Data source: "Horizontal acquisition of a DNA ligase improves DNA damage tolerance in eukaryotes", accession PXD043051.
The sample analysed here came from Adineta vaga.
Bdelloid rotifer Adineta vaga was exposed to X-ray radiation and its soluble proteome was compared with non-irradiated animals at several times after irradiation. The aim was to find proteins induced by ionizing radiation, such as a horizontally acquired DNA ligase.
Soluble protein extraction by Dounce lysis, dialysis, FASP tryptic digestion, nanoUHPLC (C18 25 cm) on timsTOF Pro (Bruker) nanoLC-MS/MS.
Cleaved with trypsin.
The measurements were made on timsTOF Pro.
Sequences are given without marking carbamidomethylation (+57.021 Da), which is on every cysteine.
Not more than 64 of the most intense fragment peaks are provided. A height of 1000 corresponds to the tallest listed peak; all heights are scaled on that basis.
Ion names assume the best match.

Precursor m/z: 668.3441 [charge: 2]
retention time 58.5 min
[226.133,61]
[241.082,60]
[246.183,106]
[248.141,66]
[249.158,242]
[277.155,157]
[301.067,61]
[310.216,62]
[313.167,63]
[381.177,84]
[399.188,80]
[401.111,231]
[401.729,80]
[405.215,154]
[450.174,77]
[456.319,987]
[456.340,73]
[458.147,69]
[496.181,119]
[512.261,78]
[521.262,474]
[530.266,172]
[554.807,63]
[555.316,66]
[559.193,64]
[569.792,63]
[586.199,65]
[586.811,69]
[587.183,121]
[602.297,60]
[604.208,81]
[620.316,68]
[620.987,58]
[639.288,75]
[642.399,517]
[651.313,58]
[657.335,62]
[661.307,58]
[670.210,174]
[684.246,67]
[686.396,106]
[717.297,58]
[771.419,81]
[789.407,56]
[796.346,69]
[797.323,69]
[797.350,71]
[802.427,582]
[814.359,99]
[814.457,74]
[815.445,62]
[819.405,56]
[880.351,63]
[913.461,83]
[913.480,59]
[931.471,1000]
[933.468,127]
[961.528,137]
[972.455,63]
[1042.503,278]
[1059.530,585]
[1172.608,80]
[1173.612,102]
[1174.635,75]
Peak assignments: 246.183 = y2, 456.319 = y4, 642.399 = y5, 802.427 = y6, 931.471 = y7, 1059.530 = y8, 530.266 = y8++, 1172.608 = y9, 586.811 = y9++, 277.155 = b2, 405.215 = b3, 913.461 = y7-H2O, 1042.503 = y8-NH3, 521.262 = y8-H2O++, 249.158 = a2, 310.216 = PLV internal, 1173.612 = y9 13C
Leading candidate: YLQECWPLVK, probability 0.99
PTMs: only the fixed ones; Formula: C63H94N14O16S; Cleavages seen: 7 of 9; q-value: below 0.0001; Precursor neutral mass: 1334.674 Da
Apparently also in the isolation window: EVFFQVNGQLR, 2+, precursor 668.85. Ions: 651.313 = b5, 686.396 = y6, 814.457 = y7, 961.528 = y8